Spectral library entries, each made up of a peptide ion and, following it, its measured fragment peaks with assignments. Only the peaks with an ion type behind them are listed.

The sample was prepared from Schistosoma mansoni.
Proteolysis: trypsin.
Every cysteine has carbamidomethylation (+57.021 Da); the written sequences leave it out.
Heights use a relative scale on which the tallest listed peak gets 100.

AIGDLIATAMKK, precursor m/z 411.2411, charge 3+
mz=104.053; y=4; assignment=imm(M)
mz=129.103; y=54; assignment=y1-H2O
mz=130.087; y=7; assignment=y1-NH3
mz=145.061; y=2; assignment=int. GD-CO
mz=147.113; y=11; assignment=y1
mz=155.082; y=2; assignment=int. AT-H2O
mz=157.134; y=100; assignment=a2
mz=173.056; y=4; assignment=int. GD
mz=173.093; y=1; assignment=int. AT
mz=185.129; y=15; assignment=b2
mz=199.181; y=11; assignment=int. LI-CO
mz=201.124; y=4; assignment=int. DL-CO
mz=226.119; y=14; assignment=int. ATA-H2O
mz=227.177; y=3; assignment=int. LI
mz=229.119; y=2; assignment=int. DL
mz=244.130; y=8; assignment=int. ATA
mz=257.198; y=4; assignment=y2-H2O
mz=260.143; y=12; assignment=int. MK
mz=275.208; y=16; assignment=y2
mz=286.140; y=36; assignment=int. IGD
mz=329.182; y=3; assignment=a4
mz=357.178; y=8; assignment=b4
mz=375.170; y=7; assignment=int. ATAM
mz=399.225; y=2; assignment=int. IGDL
mz=406.249; y=12; assignment=y3
mz=442.268; y=2; assignment=a5
mz=470.263; y=4; assignment=b5
mz=477.285; y=10; assignment=y4
mz=578.334; y=26; assignment=y5
mz=631.361; y=10; assignment=y6-H2O
mz=649.371; y=82; assignment=y6
mz=744.447; y=4; assignment=y7-H2O
mz=762.455; y=39; assignment=y7
mz=875.542; y=2; assignment=y8
Posterior probability: 99%

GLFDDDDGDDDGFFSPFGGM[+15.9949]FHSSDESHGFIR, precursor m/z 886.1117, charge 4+
mz=245.128; y=4; assignment=int. PF
mz=262.085; y=2; assignment=int. GGM[+15.9949]
mz=263.103; y=7; assignment=int. FD
mz=288.082; y=9; assignment=int. DDG
mz=302.150; y=4; assignment=int. PFG
mz=318.181; y=5; assignment=b3
mz=346.089; y=4; assignment=int. DDD
mz=378.129; y=3; assignment=int. FDD
mz=435.273; y=3; assignment=y3
mz=492.293; y=28; assignment=y4
mz=493.158; y=3; assignment=int. FDDD
mz=629.353; y=8; assignment=y5
mz=641.954; y=6; assignment=y17³⁺
mz=716.380; y=22; assignment=y6
mz=845.429; y=27; assignment=y7
mz=930.425; y=3; assignment=y17-CH4SO²⁺
mz=960.447; y=10; assignment=y8
mz=962.422; y=13; assignment=y17²⁺
mz=1047.482; y=39; assignment=y9
mz=1134.516; y=100; assignment=y10
mz=1237.405; y=13; assignment=b12
mz=1271.571; y=53; assignment=y11
mz=1366.464; y=17; assignment=b13-H2O
mz=1384.469; y=15; assignment=b13
mz=1418.643; y=14; assignment=y12
mz=1826.789; y=11; assignment=y16
mz=1859.842; y=63; assignment=y17-CH4SO
mz=1923.835; y=74; assignment=y17
mz=1946.867; y=26; assignment=y18-CH4SO
mz=2010.889; y=12; assignment=y18
Posterior probability: 99%

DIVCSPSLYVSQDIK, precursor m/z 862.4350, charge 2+
mz=129.103; y=20; assignment=y1-H2O
mz=130.087; y=7; assignment=y1-NH3
mz=133.043; y=5; assignment=imm(C(cam))
mz=136.076; y=17; assignment=imm(Y)
mz=147.113; y=9; assignment=y1
mz=167.082; y=3; assignment=int. SP-H2O
mz=185.092; y=7; assignment=int. SP
mz=201.123; y=76; assignment=a2
mz=229.118; y=66; assignment=b2
mz=260.108; y=6; assignment=int. VC
mz=260.198; y=11; assignment=y2
mz=298.177; y=4; assignment=int. PSL
mz=328.187; y=9; assignment=b3
mz=331.125; y=7; assignment=int. SQD
mz=590.316; y=22; assignment=y5
mz=689.384; y=11; assignment=y6
mz=852.443; y=27; assignment=y7
mz=965.533; y=7; assignment=y8
mz=1149.611; y=100; assignment=y10
mz=1236.653; y=39; assignment=y11
mz=1396.688; y=8; assignment=y12
Posterior probability: 99%